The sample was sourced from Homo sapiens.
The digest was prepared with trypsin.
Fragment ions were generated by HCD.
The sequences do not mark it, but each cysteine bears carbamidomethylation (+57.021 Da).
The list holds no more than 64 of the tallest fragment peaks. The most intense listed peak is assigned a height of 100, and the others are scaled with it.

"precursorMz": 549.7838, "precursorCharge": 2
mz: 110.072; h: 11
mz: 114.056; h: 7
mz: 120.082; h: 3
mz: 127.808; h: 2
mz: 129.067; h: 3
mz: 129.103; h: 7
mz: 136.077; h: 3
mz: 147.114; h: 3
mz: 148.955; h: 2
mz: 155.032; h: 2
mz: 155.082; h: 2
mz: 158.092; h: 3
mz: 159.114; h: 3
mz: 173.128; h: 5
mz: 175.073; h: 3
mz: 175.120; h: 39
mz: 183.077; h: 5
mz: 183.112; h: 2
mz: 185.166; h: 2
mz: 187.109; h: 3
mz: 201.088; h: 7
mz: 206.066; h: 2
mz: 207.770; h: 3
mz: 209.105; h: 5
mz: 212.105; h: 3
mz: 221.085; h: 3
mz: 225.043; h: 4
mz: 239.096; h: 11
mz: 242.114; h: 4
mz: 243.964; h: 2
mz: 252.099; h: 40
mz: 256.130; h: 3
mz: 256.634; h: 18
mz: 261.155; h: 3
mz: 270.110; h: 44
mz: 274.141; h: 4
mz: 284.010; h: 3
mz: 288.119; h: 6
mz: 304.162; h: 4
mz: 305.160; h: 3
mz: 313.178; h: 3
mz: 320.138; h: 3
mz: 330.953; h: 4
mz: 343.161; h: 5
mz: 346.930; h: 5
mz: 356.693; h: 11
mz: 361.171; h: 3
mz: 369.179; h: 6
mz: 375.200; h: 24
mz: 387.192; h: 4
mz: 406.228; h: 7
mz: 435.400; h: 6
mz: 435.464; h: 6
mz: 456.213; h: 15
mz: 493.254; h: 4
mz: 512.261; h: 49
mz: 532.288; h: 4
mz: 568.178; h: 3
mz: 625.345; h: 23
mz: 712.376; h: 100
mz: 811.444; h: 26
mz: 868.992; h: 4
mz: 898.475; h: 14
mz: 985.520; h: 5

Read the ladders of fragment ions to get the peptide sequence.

In neutral form, the 2+ precursor at m/z 549.7838 has a mass of 1097.553 Da.

Reading from the C-terminal end, the y series starts at water plus a proton (19.018):
y1 175.120: +156.102 = R
y2 304.162: +129.042 = E
y3 375.200: +71.038 = A
y4 512.261: +137.061 = H
y5 625.345: +113.084 = L/I
y6 712.376: +87.031 = S
y7 811.444: +99.068 = V
y8 898.475: +87.031 = S
y9 985.520: +87.045 = S
Beyond the last y ion, up to the whole peptide (MH+): 113.04 = A with the terminal +42.01

b ions in order from the N-terminus, measured from a proton (1.007):
b1 114.056: +113.049 = A with the terminal +42.01
b2 201.088: +87.032 = S
b3 288.119: +87.031 = S
b4 387.192: +99.073 = V

It matches [Acetyl]-ASSVSLHAER, which is 1097.547 Da by calculation. The mass differences alone cannot distinguish L from I.

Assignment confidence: near certain
Fragment ions: y6 (712.376); y4 (512.261); b3-18 (270.110); y1 (175.120); y7 (811.444); y3 (375.200); y5 (625.345); b5-18 (456.213); y8 (898.475); y6^2+ (356.693); imm H (110.072); b1 (114.056); b2 (201.088); y7^2+ (406.228); b3 (288.119); b4-18 (369.179); int. HA (209.105); y9 (985.520); b2-18 (183.077); y9^2+ (493.254); y2 (304.162); b4 (387.192); int. SSV (274.141); int. SV-28 (159.114); int. SV (187.109); int. SSVS (361.171); y1-17 (158.092); y5^2+ (313.178); int. SSV-18 (256.130); int. SS (175.073)